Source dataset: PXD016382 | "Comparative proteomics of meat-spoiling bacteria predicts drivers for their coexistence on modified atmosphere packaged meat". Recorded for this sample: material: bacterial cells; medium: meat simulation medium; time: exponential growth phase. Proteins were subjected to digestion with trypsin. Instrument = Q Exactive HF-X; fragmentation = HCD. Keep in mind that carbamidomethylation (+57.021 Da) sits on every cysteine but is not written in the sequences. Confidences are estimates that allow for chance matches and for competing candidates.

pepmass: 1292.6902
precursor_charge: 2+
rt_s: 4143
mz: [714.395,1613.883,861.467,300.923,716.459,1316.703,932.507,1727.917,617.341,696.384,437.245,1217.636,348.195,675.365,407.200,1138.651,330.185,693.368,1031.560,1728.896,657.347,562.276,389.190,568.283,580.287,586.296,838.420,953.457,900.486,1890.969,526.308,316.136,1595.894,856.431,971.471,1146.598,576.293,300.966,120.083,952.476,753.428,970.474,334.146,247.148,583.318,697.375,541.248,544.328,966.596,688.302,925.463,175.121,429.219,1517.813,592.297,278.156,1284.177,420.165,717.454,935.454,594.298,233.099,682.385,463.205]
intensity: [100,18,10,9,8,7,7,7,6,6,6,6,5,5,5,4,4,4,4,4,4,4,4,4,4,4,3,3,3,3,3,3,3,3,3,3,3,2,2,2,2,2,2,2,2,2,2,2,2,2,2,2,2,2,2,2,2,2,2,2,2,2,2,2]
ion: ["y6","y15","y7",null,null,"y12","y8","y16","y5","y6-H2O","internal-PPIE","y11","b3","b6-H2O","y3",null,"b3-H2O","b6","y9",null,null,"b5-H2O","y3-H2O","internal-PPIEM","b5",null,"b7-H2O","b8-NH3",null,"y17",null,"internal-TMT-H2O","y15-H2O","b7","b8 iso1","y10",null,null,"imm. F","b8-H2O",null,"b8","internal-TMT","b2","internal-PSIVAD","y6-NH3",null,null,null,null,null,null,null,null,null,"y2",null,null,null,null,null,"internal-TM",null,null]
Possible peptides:
1. FVTMTLYNPSIVADVAFPPIEMK via the M+1 peak [90%]
Matched intensity: 77%
Backbone bonds with an ion: 16 of 22
Observed mass: 2583.366 Da (M+1 peak)
Residues whose order the peaks leave open: F1-V2, M4-T5, P9-I11, P19-I20, M22-K23